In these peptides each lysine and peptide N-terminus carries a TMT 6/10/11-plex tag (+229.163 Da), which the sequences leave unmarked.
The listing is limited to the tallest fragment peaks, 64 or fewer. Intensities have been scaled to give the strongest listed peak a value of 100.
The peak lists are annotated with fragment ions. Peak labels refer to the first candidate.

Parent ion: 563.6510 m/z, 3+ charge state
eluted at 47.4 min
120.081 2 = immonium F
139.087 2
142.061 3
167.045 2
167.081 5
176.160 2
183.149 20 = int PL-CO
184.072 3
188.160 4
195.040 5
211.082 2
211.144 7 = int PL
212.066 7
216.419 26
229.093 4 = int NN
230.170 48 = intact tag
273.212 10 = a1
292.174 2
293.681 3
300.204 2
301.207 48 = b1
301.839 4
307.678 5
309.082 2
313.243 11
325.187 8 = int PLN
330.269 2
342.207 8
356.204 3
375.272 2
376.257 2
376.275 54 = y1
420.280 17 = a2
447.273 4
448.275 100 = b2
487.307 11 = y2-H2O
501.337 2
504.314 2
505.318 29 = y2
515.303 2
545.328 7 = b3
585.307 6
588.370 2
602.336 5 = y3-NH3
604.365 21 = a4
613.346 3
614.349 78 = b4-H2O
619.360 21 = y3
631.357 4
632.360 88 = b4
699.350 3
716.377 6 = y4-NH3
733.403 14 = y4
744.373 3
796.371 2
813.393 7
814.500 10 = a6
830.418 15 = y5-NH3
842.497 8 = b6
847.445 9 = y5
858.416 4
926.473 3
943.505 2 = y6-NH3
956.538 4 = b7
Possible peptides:
  AFPSPLNNNEK (prob. 99%)
Mods: only the fixed ones
Error: +0.7 ppm
Share of listed intensity explained: 81%
Protein: Hemocyanin type 1 (A0A7R6RYX0)
Peptide ends: one end was not made by the enzyme

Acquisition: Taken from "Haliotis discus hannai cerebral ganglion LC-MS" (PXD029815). Sample organism: Haliotis discus hannai. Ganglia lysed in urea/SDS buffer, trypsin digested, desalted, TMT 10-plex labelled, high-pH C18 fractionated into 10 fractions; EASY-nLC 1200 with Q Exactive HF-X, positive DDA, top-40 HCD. Sample details: run type: fraction series; material: cerebral ganglion; time of day: 00:00 (group D) and 12:00 (group L) mixed in TMT set. The sample was digested using trypsin. Fragmentation was carried out by HCD.